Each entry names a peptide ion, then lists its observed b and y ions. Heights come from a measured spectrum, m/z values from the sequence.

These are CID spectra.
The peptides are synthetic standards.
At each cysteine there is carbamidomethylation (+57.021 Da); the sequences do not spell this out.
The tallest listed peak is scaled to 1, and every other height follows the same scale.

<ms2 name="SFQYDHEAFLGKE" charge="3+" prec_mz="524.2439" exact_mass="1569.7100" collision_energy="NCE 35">
<productMz>235.108 276.155 297.168 333.177 363.166 446.261 454.183 465.738 489.701 563.235 593.329 604.783 619.777 664.366 668.812 712.336 742.346 793.409 978.395 1125.464</productMz>
<y>0.14 0.01 0.02 0.09 0.04 0.23 0.01 0.07 0.06 0.06 0.10 0.36 0.04 0.03 1.00 0.03 0.03 0.02 0.02 0.01</y>
<ion>"b2" "y2" "y5(2+)" "y3" "b3" "y4" "b7(2+)" "y8(2+)" "b8(2+)" "b9(2+)" "y5" "y10(2+)" "b10(2+)" "y6" "y11(2+)" "b12(2+)" "y12(2+)" "y7" "b8" "b9"</ion>
</ms2>

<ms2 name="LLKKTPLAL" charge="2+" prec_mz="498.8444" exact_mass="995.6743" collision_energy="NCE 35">
<productMz>203.139 227.175 242.186 341.237 355.270 385.760 397.779 413.276 433.297 442.302 483.365 514.324 584.413 642.419 681.466 770.513 794.550 865.587 883.598</productMz>
<y>0.15 0.27 0.04 0.01 0.04 0.72 0.19 0.21 0.85 0.84 0.09 0.09 0.16 0.40 0.05 1.00 0.23 0.13 0.05</y>
<ion>"y2" "b2" "b4(2+)" "b6(2+)" "b3" "y7(2+)" "b7(2+)" "y4" "b8(2+)" "y8(2+)" "b4" "y5" "b5" "y6" "b6" "y7" "b7" "b8" "y8"</ion>
</ms2>

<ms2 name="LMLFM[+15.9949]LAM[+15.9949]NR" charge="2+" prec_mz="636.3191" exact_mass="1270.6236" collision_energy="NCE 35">
<productMz>245.132 289.162 358.216 384.181 436.197 457.715 505.284 507.234 514.257 579.777 620.318 652.320 765.404 767.354 836.441 914.422 983.476 1027.506 1097.519 1158.547</productMz>
<y>0.27 0.17 0.20 0.06 0.46 0.16 0.13 0.65 1.00 0.16 0.48 0.12 0.33 0.62 0.28 0.77 0.21 0.56 0.08 0.01</y>
<ion>"b2" "y2" "b3" "y6(2+)" "y3" "y7(2+)" "b4" "y4" "y8(2+)" "y9(2+)" "y5" "b5" "b6" "y6" "b7" "y7" "b8" "y8" "b9" "y9"</ion>
</ms2>

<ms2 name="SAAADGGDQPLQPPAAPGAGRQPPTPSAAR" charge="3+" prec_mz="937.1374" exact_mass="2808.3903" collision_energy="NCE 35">
<productMz>681.865 717.384 773.306 796.431 801.429 849.955 870.359 913.985 924.490 983.443 1007.490 1019.053 1083.082 1111.501 1140.596 1197.617 1255.131 1290.649 1447.681</productMz>
<y>0.14 0.05 0.05 0.02 0.01 1.00 0.02 0.07 0.03 0.02 0.02 0.25 0.06 0.17 0.02 0.05 0.04 0.01 0.02</y>
<ion>"y14(2+)" "y15(2+)" "b9" "y8" "y17(2+)" "y18(2+)" "b10" "y19(2+)" "y9" "b11" "b22(2+)" "y21(2+)" "y22(2+)" "b12" "y23(2+)" "y25(2+)" "y26(2+)" "y27(2+)" "b16"</ion>
</ms2>

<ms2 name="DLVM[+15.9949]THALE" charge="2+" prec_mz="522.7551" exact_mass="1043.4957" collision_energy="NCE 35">
<productMz>148.060 229.118 235.124 261.145 285.648 328.187 332.182 357.168 359.165 392.687 408.700 449.229 465.242 469.241 475.222 570.288 576.270 713.329 717.324 784.366 816.392 897.450</productMz>
<y>0.07 0.28 0.05 0.19 0.02 0.15 0.05 0.03 0.02 0.16 0.58 0.47 0.21 0.12 0.16 0.18 0.04 0.10 0.49 0.26 0.40 1.00</y>
<ion>"y1" "b2" "y4(2+)" "y2" "y5(2+)" "b3" "y3" "b6(2+)" "y6(2+)" "b7(2+)" "y7(2+)" "b8(2+)" "y8(2+)" "y4" "b4" "y5" "b5" "b6" "y6" "b7" "y7" "b8"</ion>
</ms2>

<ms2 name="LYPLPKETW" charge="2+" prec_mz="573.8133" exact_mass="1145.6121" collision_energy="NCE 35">
<productMz>205.097 277.155 374.207 435.740 471.768 487.292 517.271 660.335 773.419 870.472 942.529</productMz>
<y>0.03 0.18 0.01 1.00 0.05 0.03 0.03 0.13 0.01 0.56 0.03</y>
<ion>"y1" "b2" "b3" "y7(2+)" "b8(2+)" "b4" "y8(2+)" "y5" "y6" "y7" "b8"</ion>
</ms2>

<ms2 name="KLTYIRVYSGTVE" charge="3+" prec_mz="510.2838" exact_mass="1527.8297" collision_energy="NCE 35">
<productMz>148.060 247.129 455.735 492.230 641.861 691.396</productMz>
<y>0.05 0.02 0.14 0.01 0.26 1.00</y>
<ion>"y1" "y2" "y8(2+)" "y5" "b11(2+)" "b12(2+)"</ion>
</ms2>

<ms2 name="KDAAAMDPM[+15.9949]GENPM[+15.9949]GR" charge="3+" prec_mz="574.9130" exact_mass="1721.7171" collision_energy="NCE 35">
<productMz>232.140 238.618 244.129 295.639 315.166 360.161 379.176 386.203 388.671 400.684 457.241 462.189 474.202 476.229 502.712 510.716 567.234 568.229 588.281 590.271 624.255 633.749 669.268 672.782 703.308 704.786 719.314 740.305 746.299 774.810 776.336 797.818 800.361 947.396 1004.418 1020.424 1133.460 1247.503</productMz>
<y>0.03 0.07 0.02 0.04 0.02 0.02 0.02 0.04 0.10 0.05 0.09 0.06 0.17 0.46 0.18 1.00 0.18 0.29 0.19 0.33 0.42 0.11 0.09 0.02 0.79 0.29 0.06 0.01 0.06 0.02 0.24 0.02 0.02 0.08 0.02 0.02 0.02 0.02</y>
<ion>"y2" "y4(2+)" "b2" "y5(2+)" "b3" "y6(2+)" "y3" "b4" "y7(2+)" "b8(2+)" "b5" "y8(2+)" "b9(2+)" "y4" "b10(2+)" "y9(2+)" "b11(2+)" "y10(2+)" "b6" "y5" "b12(2+)" "y11(2+)" "y12(2+)" "b13(2+)" "b7" "y13(2+)" "y6" "y14(2+)" "b14(2+)" "b15(2+)" "y7" "y15(2+)" "b8" "b9" "b10" "y9" "b11" "b12"</ion>
</ms2>

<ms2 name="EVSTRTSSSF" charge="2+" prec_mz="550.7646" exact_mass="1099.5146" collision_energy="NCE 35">
<productMz>166.086 229.118 253.118 340.150 381.193 393.193 417.198 424.709 427.182 436.709 468.225 486.243 528.230 573.299 674.347 684.331 761.379 785.379 848.411 872.411 935.443</productMz>
<y>0.43 0.23 0.75 0.39 0.11 0.05 0.05 0.05 0.23 0.64 0.41 0.14 0.61 0.20 0.09 0.27 0.18 0.20 0.20 1.00 0.25</y>
<ion>"y1" "b2" "y2" "y3" "b7(2+)" "y7(2+)" "b4" "b8(2+)" "y4" "y8(2+)" "b9(2+)" "y9(2+)" "y5" "b5" "b6" "y6" "b7" "y7" "b8" "y8" "b9"</ion>
</ms2>

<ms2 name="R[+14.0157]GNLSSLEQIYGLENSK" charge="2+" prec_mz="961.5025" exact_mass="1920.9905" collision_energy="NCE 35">
<productMz>342.188 348.188 436.235 455.272 477.230 500.265 542.305 556.807 590.314 629.337 638.338 647.336 666.849 723.391 742.421 787.912 810.399 847.933 871.463 876.444 888.450 923.483 999.522 1051.542 1112.606 1180.584 1275.669 1293.668 1332.691 1380.701 1445.775 1467.733 1574.817 1580.817 1688.860 1751.881 1775.892</productMz>
<y>0.02 0.11 0.01 0.02 0.15 0.03 0.06 0.09 0.07 0.12 0.03 0.43 0.08 0.02 0.15 0.04 0.64 0.02 0.44 0.02 0.12 0.19 0.39 0.16 0.93 0.12 1.00 0.05 0.28 0.05 0.53 0.04 0.53 0.02 0.17 0.01 0.06</y>
<ion>"b3" "y3" "b8(2+)" "b4" "y4" "b9(2+)" "b5" "b10(2+)" "y5" "b6" "b11(2+)" "y6" "b12(2+)" "b13(2+)" "b7" "b14(2+)" "y7" "y15(2+)" "b8" "y16(2+)" "b16(2+)" "y8" "b9" "y9" "b10" "y10" "b11" "y11" "b12" "y12" "b13" "y13" "b14" "y14" "b15" "y16" "b16"</ion>
</ms2>

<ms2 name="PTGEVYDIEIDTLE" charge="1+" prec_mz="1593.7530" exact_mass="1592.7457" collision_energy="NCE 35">
<productMz>484.240 590.303 647.304 719.346 762.330 832.430 875.415 947.457 1004.457 1110.520 1117.541 1232.568 1333.616 1395.653 1446.700</productMz>
<y>0.09 0.01 0.29 0.02 0.73 0.05 0.45 0.01 0.72 0.03 0.78 1.00 0.56 0.02 0.95</y>
<ion>"b5" "y5" "b6" "y6" "b7" "y7" "b8" "y8" "b9" "y9" "b10" "b11" "b12" "y12" "b13"</ion>
</ms2>

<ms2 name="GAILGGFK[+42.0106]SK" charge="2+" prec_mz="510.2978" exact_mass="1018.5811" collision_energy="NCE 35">
<productMz>234.145 242.150 355.234 389.727 404.250 412.255 446.269 469.277 481.787 551.319 608.340 616.345 665.362 778.446 786.451 873.483 891.530</productMz>
<y>0.04 0.32 0.31 0.05 0.05 0.16 0.20 0.04 0.04 0.05 0.27 0.04 1.00 0.34 0.07 0.06 0.01</y>
<ion>"y2" "b3" "b4" "y7(2+)" "y3" "b5" "y8(2+)" "b6" "y9(2+)" "y4" "y5" "b7" "y6" "y7" "b8" "b9" "y8"</ion>
</ms2>

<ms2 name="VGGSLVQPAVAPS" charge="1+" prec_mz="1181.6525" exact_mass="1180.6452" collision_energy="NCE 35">
<productMz>414.235 541.298 641.362 669.357 738.414 768.425 809.452 908.520 979.557 1025.563 1076.610 1082.584</productMz>
<y>0.01 0.13 0.08 0.06 0.01 0.02 0.08 0.52 1.00 0.02 0.10 0.01</y>
<ion>"b5" "y6" "b7" "y7" "b8" "y8" "b9" "b10" "b11" "y11" "b12" "y12"</ion>
</ms2>